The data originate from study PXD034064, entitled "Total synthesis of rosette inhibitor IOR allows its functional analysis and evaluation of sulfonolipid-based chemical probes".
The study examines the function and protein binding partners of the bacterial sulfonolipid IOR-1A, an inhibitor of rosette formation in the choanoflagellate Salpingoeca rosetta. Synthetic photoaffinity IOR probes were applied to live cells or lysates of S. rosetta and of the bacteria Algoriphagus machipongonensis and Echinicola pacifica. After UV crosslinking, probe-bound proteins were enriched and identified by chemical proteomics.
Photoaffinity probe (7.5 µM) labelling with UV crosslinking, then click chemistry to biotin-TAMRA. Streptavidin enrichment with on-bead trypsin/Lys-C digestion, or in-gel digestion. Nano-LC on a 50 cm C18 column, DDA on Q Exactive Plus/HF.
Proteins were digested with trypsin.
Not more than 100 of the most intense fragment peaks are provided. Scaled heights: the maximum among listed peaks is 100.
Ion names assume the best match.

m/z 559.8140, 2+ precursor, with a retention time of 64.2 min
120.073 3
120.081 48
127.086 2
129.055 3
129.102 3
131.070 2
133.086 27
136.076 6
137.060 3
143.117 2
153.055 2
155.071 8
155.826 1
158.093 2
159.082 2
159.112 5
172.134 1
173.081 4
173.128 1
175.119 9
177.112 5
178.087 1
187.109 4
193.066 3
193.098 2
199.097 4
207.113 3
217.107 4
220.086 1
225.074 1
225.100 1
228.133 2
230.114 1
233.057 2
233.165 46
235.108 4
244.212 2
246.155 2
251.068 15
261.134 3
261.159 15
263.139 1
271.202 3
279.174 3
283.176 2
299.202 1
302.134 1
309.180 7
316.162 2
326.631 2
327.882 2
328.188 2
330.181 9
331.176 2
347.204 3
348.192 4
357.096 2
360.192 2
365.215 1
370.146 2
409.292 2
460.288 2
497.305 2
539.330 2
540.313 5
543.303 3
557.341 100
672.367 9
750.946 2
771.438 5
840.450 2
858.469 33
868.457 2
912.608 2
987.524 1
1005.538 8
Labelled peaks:
175.119 → y1
246.155 → y2
347.204 → y3
460.288 → y4
557.341 → y5
279.174 → y5^2+
672.367 → y6
771.438 → y7
858.469 → y8
1005.538 → y9
261.159 → b2
348.192 → b3
158.093 → y1-NH3
539.330 → y5-H2O
540.313 → y5-NH3
840.450 → y8-H2O
987.524 → y9-H2O
330.181 → b3-H2O
233.165 → a2
159.112 → internal SV-CO
187.109 → internal SV
207.113 → internal FS-CO
235.108 → internal FS
302.134 → internal SVD
120.081 → immonium F
Best match: IFSVDPLTAR
Confidence: 0.99
Also possible: n/a
Monoisotopic mass: 1117.6132 Da
Intensity explained: 67%
Bond coverage: 9 of 9
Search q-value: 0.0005
Source protein: RNB domain-containing protein (PTSG_02410, F2U245)
Protein positions: 542-551
Protein's organism: Salpingoeca rosetta
Observed mass: 1117.613 Da